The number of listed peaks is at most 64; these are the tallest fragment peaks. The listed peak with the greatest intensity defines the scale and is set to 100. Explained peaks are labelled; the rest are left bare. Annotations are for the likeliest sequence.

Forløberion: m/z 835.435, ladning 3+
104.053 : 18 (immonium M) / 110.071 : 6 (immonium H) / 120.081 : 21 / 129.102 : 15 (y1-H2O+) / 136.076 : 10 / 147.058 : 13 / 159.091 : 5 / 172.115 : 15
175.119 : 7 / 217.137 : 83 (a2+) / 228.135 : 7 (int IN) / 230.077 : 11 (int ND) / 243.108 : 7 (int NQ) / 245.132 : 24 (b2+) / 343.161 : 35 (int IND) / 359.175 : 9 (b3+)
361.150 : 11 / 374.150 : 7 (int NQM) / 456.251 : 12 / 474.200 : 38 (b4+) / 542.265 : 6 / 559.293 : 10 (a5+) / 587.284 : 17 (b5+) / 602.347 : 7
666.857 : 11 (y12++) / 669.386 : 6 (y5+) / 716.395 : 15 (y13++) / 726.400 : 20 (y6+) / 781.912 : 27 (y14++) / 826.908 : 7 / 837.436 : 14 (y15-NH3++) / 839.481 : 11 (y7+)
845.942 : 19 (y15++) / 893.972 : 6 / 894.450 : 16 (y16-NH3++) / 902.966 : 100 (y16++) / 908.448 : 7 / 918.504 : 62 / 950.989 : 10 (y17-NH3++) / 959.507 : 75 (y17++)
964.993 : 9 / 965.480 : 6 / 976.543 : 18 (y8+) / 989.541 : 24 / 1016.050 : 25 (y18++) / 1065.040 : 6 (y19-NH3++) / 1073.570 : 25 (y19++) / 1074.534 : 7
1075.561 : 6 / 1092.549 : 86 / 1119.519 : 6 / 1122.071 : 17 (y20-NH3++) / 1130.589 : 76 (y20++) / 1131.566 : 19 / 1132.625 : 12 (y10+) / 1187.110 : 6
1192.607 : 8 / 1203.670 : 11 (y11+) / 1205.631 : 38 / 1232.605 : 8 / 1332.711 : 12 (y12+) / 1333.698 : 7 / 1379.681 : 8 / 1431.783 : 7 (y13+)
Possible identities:
1. MINDLINQMVEAGVHLGHQTRK - 99%
Theoretical neutral mass: 2503.2788 Da
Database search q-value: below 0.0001
Protein's organism: Akkermansia muciniphila
Precursor neutral mass: 2503.283 Da

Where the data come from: Organism of origin: Akkermansia muciniphila ATCC BAA-835. The study examines how the gut bacterium Akkermansia muciniphila MucT adapts at the proteome level to dietary proanthocyanidins, with attention to iron acquisition and xenosiderophore uptake. Cultures were grown in basal medium with cranberry PACs, grape skin PACs, urolithin A or a vehicle control, in triplicate, and harvested after 12 and 21 hours. Protease: trypsin. Mass spectrometer: Orbitrap Exploris 480. Fragmentation method: HCD.